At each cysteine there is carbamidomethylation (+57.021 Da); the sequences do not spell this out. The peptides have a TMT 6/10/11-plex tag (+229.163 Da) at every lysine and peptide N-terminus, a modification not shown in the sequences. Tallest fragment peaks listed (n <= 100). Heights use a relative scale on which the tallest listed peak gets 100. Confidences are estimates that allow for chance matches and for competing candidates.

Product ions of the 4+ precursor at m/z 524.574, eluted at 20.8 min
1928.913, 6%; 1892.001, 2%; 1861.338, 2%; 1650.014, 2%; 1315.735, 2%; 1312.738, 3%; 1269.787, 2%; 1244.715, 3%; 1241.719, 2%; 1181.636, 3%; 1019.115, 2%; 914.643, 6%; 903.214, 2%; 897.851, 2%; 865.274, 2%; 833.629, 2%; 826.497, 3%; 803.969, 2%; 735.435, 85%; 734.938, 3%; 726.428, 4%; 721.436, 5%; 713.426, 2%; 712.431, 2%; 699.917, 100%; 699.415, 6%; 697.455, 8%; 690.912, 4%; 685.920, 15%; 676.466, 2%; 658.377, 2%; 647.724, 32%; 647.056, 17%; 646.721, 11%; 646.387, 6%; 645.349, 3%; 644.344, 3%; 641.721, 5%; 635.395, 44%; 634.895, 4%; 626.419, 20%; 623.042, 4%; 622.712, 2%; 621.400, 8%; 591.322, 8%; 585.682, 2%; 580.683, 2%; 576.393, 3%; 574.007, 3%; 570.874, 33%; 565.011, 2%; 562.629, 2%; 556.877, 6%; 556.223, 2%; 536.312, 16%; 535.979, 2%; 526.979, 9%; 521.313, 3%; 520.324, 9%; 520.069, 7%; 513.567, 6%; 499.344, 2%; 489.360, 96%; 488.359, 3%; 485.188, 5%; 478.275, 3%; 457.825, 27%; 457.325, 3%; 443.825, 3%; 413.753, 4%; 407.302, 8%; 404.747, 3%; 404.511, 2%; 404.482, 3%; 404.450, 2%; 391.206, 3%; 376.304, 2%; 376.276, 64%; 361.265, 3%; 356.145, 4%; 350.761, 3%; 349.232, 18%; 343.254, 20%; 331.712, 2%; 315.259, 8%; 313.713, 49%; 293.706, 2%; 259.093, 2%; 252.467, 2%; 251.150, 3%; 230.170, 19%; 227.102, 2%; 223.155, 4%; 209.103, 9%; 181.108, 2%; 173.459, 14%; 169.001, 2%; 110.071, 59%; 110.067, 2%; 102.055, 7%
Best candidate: IKLTPEEEAHLK
Est. probability: 99%
PTMs: only the fixed ones
Elemental formula: C87[13C]12H166N19[15N]3O26
Calculated mass: 2094.2657 Da
From protein: L-lactate dehydrogenase A-like 6B (LDHAL6B, Q9BYZ2)
Residues: 355-366
Taxon: Homo sapiens
Peak labels:
y1	376.276
y2	489.360
y3	626.419
y3 2+	313.713
y4	697.455
y4 2+	349.232
y5	826.497
y5 2+	413.753
y6 2+	478.275
y8	1181.636
y8 2+	591.322
b1	343.254
b2 2+	350.761
b3 2+	407.302
b4	914.643
b4 2+	457.825
b6 2+	570.874
b7	1269.787
b7 2+	635.395
b8 2+	699.917
b9 2+	735.435
b10 2+	803.969
b10 3+	536.312
b11 3+	574.007
y5-H2O 2+	404.747
b8-H2O 2+	690.912
b9-H2O 2+	726.428
a1	315.259
precursor-H2O 4+	520.069
AH-CO internal	181.108
AH internal	209.103
HL-CO internal	223.155
PE internal	227.102
HL internal	251.150
EE internal	259.093
PEE internal	356.145
PEEE internal	485.188
PEEEA internal	556.223
immonium E	102.055
immonium H	110.071
tag ion	230.170
precursor-H2O 4+ iso1	520.324

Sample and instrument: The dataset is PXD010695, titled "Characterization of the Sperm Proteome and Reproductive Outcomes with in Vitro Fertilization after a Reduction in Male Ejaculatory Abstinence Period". Source species: Homo sapiens. Recorded for this sample: material: sperm from semen; clinical group: normal. Digestion protease: trypsin. Instrument: Orbitrap Fusion (fragmentation by HCD).